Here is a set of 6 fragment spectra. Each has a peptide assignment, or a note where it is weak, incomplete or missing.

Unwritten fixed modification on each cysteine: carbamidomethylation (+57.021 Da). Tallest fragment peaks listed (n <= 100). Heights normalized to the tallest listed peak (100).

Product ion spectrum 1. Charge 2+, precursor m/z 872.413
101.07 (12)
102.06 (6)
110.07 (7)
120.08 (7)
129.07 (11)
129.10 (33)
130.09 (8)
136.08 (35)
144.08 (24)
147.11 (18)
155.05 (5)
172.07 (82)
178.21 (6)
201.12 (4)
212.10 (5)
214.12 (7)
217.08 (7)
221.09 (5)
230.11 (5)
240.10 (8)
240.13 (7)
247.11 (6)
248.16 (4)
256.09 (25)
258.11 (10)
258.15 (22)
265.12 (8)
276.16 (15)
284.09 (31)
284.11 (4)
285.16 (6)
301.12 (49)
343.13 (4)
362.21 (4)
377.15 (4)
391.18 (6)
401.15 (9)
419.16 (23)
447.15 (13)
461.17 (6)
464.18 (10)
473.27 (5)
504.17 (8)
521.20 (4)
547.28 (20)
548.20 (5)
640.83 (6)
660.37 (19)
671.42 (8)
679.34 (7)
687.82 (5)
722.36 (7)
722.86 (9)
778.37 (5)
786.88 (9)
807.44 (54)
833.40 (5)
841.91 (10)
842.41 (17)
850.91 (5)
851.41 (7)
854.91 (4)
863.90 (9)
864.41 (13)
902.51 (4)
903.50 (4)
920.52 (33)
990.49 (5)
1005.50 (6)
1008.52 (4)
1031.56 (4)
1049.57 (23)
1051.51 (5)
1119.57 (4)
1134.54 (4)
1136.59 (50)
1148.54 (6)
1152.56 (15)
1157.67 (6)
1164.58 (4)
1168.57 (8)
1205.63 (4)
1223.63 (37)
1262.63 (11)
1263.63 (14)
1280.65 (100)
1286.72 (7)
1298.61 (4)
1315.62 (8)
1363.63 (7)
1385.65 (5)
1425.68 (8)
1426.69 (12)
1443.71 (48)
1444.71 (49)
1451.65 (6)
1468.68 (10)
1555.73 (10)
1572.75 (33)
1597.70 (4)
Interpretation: (+42.01)-Q(+0.98)EYGSSEIFLRDEK - very likely, 90%
Fragment ions: immonium E = 102.06 | immonium F = 120.08 | y1-H2O = 129.10 | y1-NH3 = 130.09 | immonium Y = 136.08 | y1 = 147.11 | internal-SE = 217.08 | internal-YG = 221.09 | y2-H2O = 258.15 | y2 = 276.16 | y3 = 391.18 | y4 = 547.28 | y11++ = 640.83 | y5 = 660.37 | y12++ = 722.36 | y12++ 13C = 722.86 | y13-NH3++ = 778.37 | y13++ = 786.88 | y6 = 807.44 | prec-NH3++ = 863.90 | prec-NH3++ 13C = 864.41 | y7-H2O = 902.51 | y7-NH3 = 903.50 | y7 = 920.52 | y8-H2O = 1031.56 | y8 = 1049.57 | y9-NH3 = 1119.57 | y9 = 1136.59 | y10-H2O = 1205.63 | y10 = 1223.63 | y11-H2O = 1262.63 | y11-NH3 = 1263.63 | y11 = 1280.65 | y12-NH3 = 1426.69 | y12 = 1443.71 | y12 13C = 1444.71 | b12-NH3 = 1451.65 | b12 = 1468.68 | y13-NH3 = 1555.73 | y13 = 1572.75 | b13 = 1597.70

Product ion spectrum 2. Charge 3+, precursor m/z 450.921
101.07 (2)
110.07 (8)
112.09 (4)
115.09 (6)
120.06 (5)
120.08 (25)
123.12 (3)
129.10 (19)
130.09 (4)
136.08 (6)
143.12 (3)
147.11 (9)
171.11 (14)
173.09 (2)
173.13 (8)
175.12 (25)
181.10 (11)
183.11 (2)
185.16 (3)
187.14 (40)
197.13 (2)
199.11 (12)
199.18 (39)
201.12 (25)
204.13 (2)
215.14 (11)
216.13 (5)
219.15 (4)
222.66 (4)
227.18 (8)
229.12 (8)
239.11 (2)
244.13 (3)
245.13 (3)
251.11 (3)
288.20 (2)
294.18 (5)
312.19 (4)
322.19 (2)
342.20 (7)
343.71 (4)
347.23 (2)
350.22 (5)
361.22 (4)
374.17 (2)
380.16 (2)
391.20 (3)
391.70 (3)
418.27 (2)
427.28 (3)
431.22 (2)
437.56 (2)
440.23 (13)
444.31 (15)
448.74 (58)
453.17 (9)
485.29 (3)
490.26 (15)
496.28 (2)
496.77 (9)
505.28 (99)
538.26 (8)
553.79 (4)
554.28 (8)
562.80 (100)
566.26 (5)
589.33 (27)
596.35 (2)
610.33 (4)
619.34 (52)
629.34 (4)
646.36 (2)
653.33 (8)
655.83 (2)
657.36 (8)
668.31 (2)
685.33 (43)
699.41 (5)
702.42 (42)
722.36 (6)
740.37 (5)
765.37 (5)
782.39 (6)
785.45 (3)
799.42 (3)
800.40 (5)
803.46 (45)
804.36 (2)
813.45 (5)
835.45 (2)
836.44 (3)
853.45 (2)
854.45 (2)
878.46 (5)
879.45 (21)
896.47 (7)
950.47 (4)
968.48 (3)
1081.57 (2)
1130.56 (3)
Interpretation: unidentified

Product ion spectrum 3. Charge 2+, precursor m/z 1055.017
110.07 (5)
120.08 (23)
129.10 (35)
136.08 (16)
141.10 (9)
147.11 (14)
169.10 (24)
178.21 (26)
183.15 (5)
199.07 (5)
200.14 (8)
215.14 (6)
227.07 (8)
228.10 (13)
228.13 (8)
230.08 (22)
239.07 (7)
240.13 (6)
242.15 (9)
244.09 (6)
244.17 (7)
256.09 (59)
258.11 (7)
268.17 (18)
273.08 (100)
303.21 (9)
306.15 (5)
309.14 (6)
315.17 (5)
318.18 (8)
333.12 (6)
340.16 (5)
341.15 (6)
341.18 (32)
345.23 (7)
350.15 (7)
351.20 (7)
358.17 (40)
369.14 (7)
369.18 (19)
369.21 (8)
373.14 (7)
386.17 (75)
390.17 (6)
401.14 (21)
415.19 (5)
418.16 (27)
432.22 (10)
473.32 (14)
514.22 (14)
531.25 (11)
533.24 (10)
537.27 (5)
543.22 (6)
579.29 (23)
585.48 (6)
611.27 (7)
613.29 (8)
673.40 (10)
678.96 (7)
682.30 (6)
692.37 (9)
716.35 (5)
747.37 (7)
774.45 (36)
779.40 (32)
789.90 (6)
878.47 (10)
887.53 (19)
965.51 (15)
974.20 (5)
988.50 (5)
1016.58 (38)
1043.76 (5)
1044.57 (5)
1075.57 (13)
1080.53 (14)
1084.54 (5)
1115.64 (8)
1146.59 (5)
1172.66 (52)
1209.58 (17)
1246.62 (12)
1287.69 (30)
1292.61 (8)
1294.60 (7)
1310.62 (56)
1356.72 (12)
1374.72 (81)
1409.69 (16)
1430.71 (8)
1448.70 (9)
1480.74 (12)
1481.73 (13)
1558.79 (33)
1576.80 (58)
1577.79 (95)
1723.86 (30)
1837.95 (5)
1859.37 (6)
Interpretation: (+42.01)-DN(+0.98)LFW(+15.99)SDGVEITAEGIRK - near certain, 99%
Fragment ions: immonium F = 120.08 | y1-H2O = 129.10 | y1 = 147.11 | internal-AEG = 258.11 | y2 = 303.21 | y4 = 473.32 | y6 = 673.40 | y7 = 774.45 | y8 = 887.53 | y9 = 1016.58 | y10 = 1115.64 | y11 = 1172.66 | y12 = 1287.69 | y13-H2O = 1356.72 | y13 = 1374.72 | y14-H2O = 1558.79 | y14 = 1576.80 | y14 13C = 1577.79 | y15 = 1723.86

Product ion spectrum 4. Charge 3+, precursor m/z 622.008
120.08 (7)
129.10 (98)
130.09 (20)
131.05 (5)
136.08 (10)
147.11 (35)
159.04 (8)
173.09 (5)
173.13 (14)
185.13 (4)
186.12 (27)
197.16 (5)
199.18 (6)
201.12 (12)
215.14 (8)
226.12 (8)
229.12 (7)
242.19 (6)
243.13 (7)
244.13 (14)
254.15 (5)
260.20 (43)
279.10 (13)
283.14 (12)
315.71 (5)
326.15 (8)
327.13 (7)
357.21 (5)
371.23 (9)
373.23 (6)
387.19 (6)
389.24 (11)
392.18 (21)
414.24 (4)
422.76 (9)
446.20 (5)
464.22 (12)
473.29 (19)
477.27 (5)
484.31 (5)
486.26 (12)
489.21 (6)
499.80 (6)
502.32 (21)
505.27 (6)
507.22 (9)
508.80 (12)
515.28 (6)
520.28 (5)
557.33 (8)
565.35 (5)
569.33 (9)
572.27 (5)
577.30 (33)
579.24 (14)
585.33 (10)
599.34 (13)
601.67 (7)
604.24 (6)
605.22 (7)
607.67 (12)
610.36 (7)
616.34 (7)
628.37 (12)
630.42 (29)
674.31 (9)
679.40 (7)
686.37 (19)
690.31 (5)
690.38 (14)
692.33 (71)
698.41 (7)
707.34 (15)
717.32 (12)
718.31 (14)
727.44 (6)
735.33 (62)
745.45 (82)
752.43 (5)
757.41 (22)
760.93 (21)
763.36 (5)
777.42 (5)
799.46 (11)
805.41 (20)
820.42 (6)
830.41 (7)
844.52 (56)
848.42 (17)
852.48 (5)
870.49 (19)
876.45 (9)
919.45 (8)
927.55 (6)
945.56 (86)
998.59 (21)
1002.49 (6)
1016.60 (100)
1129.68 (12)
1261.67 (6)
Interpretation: (+42.01)-DGKYDLIATVDKLELK with an M+1 precursor - near certain, 99%
Fragment ions: y1-H2O = 129.10 | y1-NH3 = 130.09 | immonium Y = 136.08 | y1 = 147.11 | internal-AT = 173.09 | internal-TV-CO = 173.13 | internal-IA = 185.13 | internal-GK = 186.12 | internal-TV = 201.12 | internal-LE-CO = 215.14 | internal-DL = 229.12 | y2-H2O = 242.19 | internal-LE = 243.13 | internal-DK = 244.13 | y2 = 260.20 | internal-YD = 279.10 | y5++ = 315.71 | internal-DKL = 357.21 | y3-H2O = 371.23 | y6++ = 373.23 | internal-ATVD = 387.19 | y3 = 389.24 | internal-YDL = 392.18 | y7++ = 422.76 | internal-GKYD = 464.22 | y8++ = 473.29 | y4-H2O = 484.31 | internal-DKLE = 486.26 | y9-H2O++ = 499.80 | y4 = 502.32 | internal-YDLI = 505.27 | y9++ = 508.80 | internal-KYDL = 520.28 | y10++ = 565.35 | y15+++ = 569.33 | y5 = 630.42 | y12++ = 679.40 | y6-H2O = 727.44 | y6 = 745.45 | y13++ = 760.93 | y7 = 844.52 | y8-H2O = 927.55 | y8 = 945.56 | y9-H2O = 998.59 | y9 = 1016.60 | y10 = 1129.68

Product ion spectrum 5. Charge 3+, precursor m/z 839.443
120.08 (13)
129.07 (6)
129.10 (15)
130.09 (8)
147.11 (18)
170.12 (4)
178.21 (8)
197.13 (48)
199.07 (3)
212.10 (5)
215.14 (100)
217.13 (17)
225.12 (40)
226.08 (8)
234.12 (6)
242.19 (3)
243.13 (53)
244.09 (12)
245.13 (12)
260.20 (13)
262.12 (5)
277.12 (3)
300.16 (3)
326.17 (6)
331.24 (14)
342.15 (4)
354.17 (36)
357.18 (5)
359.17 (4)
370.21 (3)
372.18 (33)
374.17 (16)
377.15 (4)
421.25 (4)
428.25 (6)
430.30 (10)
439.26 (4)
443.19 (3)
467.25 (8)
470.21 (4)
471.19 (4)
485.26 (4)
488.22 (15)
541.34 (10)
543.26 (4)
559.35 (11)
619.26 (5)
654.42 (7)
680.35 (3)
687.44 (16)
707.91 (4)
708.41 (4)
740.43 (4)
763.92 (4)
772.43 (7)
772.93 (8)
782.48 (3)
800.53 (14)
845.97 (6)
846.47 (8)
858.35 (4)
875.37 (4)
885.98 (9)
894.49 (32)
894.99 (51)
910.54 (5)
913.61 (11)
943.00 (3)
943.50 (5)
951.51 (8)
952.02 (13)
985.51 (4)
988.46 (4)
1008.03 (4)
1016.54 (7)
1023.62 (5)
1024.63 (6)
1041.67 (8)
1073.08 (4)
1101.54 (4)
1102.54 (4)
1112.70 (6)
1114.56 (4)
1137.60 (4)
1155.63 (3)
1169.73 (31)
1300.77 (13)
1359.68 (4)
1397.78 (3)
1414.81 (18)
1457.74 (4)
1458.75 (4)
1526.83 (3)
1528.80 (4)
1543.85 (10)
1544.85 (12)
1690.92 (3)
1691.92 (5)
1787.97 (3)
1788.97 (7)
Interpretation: EIELENPFENMGAQLLKEVAIK with an M+1 precursor - likely, 65%; or EIELEN(+0.98)PFENMGAQLLKEVAIK - long shot, 20%
Fragment ions under the best match: immonium F = 120.08 | internal-GA = 129.07 | y1-H2O = 129.10 | y1-NH3 = 130.09 | y1 = 147.11 | internal-NP = 212.10 | a2 = 215.14 | internal-PF-CO = 217.13 | b2-H2O = 225.12 | internal-EN-H2O = 226.08 | y2-H2O = 242.19 | b2 = 243.13 | internal-EN = 244.09 | internal-PF = 245.13 | y2 = 260.20 | internal-FE = 277.12 | internal-EVA = 300.16 | y3 = 331.24 | b3-H2O = 354.17 | internal-LEN = 357.18 | internal-NPF = 359.17 | internal-GAQL = 370.21 | b3 = 372.18 | internal-PFE = 374.17 | internal-KEVA = 428.25 | y4 = 430.30 | b4-H2O = 467.25 | b4 = 485.26 | internal-ENPF = 488.22 | y5-H2O = 541.34 | y5 = 559.35 | internal-PFENM = 619.26 | y6 = 687.44 | y13++ = 707.91 | y13++ 13C = 708.41 | y14-NH3++ = 763.92 | y14++ = 772.43 | y14++ 13C = 772.93 | y7 = 800.53 | y15++ = 845.97 | y15++ 13C = 846.47 | y16-NH3++ = 885.98 | y16++ = 894.49 | y16++ 13C = 894.99 | y8 = 913.61 | y17-NH3++ = 943.00 | y17-NH3++ 13C = 943.50 | y17++ = 951.51 | y17++ 13C = 952.02 | y9-NH3 = 1024.63 | y9 = 1041.67 | y10 = 1112.70 | y11 = 1169.73 | y12 = 1300.77 | y13-NH3 = 1397.78 | y13 = 1414.81 | y14-NH3 = 1526.83 | y14 = 1543.85 | y14 13C = 1544.85 | y15 = 1690.92 | y15 13C = 1691.92 | y16 = 1787.97 | y16 13C = 1788.97

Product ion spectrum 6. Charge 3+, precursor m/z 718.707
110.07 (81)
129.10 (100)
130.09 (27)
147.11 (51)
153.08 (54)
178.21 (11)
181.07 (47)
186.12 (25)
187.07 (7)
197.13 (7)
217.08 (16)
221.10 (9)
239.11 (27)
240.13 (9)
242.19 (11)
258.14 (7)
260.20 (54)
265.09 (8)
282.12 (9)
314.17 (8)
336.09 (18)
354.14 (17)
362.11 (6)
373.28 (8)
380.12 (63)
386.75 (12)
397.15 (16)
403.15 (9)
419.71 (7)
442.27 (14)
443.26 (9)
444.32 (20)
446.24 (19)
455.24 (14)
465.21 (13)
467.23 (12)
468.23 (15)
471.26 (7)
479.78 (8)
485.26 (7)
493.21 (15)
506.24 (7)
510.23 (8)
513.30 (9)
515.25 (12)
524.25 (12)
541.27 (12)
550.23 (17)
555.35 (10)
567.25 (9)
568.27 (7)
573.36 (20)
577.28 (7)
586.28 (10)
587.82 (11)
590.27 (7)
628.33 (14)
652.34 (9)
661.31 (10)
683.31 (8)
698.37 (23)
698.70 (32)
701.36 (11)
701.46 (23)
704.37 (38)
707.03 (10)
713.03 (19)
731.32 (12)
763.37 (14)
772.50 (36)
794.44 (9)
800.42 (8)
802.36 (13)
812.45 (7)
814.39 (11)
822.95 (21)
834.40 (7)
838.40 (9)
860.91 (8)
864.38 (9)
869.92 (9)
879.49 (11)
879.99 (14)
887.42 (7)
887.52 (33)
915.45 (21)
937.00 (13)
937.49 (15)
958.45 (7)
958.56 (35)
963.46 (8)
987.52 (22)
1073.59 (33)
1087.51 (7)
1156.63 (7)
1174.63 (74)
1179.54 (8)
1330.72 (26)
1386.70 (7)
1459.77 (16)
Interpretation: (+42.01)-HTDLGKEGVTDADAKEAILK with an M+1 precursor - very likely, 95%; or HTDLGK(+42.01)EGVTDADAKEAILK with an M+1 precursor - long shot, 5%
Fragment ions under the best match: immonium H = 110.07 | y1-H2O = 129.10 | y1-NH3 = 130.09 | y1 = 147.11 | internal-GVT-H2O = 240.13 | y2-H2O = 242.19 | internal-GVT = 258.14 | y2 = 260.20 | internal-EAI = 314.17 | y3 = 373.28 | y7++ = 386.75 | internal-TDAD = 403.15 | internal-KEAI = 442.27 | y4 = 444.32 | y9++ = 479.78 | y5-H2O = 555.35 | y5 = 573.36 | y11++ = 587.82 | y6 = 701.46 | y7 = 772.50 | y15++ = 794.44 | y16++ = 822.95 | y17++ = 879.49 | y17++ 13C = 879.99 | y8 = 887.52 | y18++ = 937.00 | y18++ 13C = 937.49 | y9 = 958.56 | y19++ = 987.52 | y10 = 1073.59 | y11-H2O = 1156.63 | y11 = 1174.63 | y13 = 1330.72 | y14 = 1459.77

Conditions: Taxon: Borreliella burgdorferi. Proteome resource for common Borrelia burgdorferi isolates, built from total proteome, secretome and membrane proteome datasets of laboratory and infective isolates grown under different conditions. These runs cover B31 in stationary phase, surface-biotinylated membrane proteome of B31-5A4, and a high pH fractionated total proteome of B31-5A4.